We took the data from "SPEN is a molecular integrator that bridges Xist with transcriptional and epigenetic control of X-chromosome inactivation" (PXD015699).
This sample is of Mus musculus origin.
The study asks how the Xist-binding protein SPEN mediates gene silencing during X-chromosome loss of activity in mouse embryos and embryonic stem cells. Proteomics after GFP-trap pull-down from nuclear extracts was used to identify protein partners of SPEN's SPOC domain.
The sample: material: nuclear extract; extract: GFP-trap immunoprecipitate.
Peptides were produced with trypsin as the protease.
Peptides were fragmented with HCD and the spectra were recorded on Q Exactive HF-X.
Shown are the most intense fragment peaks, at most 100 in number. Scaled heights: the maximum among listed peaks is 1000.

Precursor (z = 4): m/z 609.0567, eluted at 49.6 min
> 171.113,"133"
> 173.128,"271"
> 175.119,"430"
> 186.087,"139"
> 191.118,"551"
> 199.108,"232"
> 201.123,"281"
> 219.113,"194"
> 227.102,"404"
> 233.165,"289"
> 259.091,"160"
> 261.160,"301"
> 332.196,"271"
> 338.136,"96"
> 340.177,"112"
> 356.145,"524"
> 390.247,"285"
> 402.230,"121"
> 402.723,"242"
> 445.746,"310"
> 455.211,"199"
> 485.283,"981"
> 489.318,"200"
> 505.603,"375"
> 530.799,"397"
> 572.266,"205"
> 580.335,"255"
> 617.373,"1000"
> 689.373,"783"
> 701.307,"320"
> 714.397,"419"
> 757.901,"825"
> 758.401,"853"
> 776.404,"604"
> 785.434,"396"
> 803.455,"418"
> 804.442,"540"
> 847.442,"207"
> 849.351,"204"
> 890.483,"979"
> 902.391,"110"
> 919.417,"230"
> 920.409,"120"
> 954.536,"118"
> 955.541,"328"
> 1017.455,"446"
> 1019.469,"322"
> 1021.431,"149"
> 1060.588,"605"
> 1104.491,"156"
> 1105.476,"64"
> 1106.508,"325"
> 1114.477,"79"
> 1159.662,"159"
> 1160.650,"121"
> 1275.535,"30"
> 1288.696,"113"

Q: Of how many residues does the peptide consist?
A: The peptide has 22 residues.

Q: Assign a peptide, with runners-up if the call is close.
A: AFKEEGQEPEEVGISWGAVSKR
Est. probability: 99%
Competing matches: none close

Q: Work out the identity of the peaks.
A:
ion	m/z
internal-GI	171.113
internal-IS-CO	173.128
y1	175.119
internal-GQ	186.087
a2	191.118
internal-EP-CO	199.108
internal-IS	201.123
b2	219.113
internal-EP	227.102
internal-EE	259.091
internal-EPE-H2O	338.136
internal-EPE	356.145
y3	390.247
y7^2	402.230
y8^2	445.746
internal-PEEV	455.211
y4	489.318
y14^3	505.603
y10^2	530.799
y11^2	580.335
y6	617.373
y14^2	757.901
y14^2 iso1	758.401
y7-H2O	785.434
y7	803.455
y8	890.483
b8-NH3	902.391
b8	919.417
y10	1060.588
y11	1159.662
y12	1288.696

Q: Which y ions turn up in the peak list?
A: y1, y3, y4, y6, y7, y8, y10, y11, y12 and y14.